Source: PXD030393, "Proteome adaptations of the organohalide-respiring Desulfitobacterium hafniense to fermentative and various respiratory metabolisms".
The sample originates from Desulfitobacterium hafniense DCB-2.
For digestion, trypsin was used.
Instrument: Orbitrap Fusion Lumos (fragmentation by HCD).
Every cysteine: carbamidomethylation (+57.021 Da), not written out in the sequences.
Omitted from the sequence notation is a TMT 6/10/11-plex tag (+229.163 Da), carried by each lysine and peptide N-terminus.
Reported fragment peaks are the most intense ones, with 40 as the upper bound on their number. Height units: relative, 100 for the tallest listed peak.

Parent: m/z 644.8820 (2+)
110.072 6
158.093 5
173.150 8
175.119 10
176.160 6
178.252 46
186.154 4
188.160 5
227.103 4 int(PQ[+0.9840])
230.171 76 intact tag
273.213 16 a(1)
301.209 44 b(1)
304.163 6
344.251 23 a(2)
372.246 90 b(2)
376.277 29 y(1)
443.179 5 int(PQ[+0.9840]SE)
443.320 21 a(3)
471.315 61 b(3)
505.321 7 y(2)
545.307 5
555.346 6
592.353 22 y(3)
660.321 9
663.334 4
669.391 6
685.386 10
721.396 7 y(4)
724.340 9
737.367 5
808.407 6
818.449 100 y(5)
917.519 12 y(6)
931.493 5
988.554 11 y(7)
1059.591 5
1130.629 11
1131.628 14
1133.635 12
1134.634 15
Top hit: AAVPQ[+0.9840]SEK
Reliability: firm
Mods: deamidation on Q5; Monoisotopic mass: 1287.7440 Da; Mass error: +4.2 ppm; Matched intensity: 71%; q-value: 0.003; Organism: Desulfitobacterium hafniense; Residues the ladder does not order: none